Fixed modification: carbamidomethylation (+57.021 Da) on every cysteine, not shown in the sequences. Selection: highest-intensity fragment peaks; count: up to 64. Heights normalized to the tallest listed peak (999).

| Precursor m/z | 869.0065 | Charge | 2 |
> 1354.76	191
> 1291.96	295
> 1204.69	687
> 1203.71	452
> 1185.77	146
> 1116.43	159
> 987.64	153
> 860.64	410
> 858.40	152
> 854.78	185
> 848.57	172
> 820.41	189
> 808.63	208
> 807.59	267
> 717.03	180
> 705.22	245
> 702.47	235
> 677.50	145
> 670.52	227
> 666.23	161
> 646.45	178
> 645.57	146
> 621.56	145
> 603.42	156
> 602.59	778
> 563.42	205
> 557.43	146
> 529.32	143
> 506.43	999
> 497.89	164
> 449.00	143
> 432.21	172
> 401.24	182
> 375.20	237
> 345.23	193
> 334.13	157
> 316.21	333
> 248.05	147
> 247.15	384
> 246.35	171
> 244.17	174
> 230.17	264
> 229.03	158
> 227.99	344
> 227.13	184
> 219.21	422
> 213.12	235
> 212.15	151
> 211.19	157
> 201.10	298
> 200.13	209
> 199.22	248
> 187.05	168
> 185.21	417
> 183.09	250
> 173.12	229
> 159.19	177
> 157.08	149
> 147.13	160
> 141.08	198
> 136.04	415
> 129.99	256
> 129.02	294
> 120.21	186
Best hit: FVSLSPIADHIIVVAR
How sure: 0.99
PTMs: none
Elemental formula: C81H133N21O21
Calculated mass: 1735.9985 Da
Protein match: Acyl-[acyl-carrier-protein] dehydrogenase MbtN (mbtN, I7FZF6)
Location: 159-174
Precursor neutral mass: 1735.998 Da
Stretches of unproven order: F1-V2, L4-S5, P6-D9, I12-V13, A15-R16
Peak labels: 602.59 y11++, 1203.71 y11, 219.21 a2, 247.15 b2, 227.99 y2-H2O, 316.21 b3-H2O, 807.59 y7, 702.47 y13++, 670.52 y6, 345.23 y3, 246.35 y2, 334.13 b3, 157.08 y1-H2O, 557.43 y5, 1185.77 y11-H2O

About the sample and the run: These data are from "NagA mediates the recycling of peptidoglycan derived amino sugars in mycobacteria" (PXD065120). The sample was taken from Mycolicibacterium smegmatis. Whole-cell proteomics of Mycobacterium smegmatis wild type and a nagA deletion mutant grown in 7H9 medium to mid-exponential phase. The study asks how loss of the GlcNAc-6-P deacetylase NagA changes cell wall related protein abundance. The sample: material: whole cells; medium: Middlebrook 7H9; time: mid-exponential phase (OD600 0.8); genotype: wild type. Protease for the digest: trypsin. Measurements were performed with Orbitrap Fusion as the instrument. MS2 resolution: low (0.5 m/z tolerance).